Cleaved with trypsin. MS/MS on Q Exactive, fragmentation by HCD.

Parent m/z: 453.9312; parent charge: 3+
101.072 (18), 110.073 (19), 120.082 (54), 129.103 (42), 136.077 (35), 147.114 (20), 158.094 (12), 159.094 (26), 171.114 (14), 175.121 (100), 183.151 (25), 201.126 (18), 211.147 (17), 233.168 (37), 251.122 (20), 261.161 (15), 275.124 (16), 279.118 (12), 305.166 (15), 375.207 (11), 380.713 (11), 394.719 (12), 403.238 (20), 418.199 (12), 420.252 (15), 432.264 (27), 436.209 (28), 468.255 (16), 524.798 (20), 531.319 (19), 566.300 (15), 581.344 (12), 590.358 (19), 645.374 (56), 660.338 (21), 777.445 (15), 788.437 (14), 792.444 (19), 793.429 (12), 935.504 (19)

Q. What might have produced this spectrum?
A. TPIIFKEENLR (0.99)

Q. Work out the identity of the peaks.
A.
immonium F: 120.082
y1-NH3: 158.094
a2: 171.114
y1: 175.121
y6(2+): 394.719
y7(2+): 468.255
y8(2+): 524.798
y9(2+): 581.344
y5: 660.338
y6: 788.437
y7: 935.504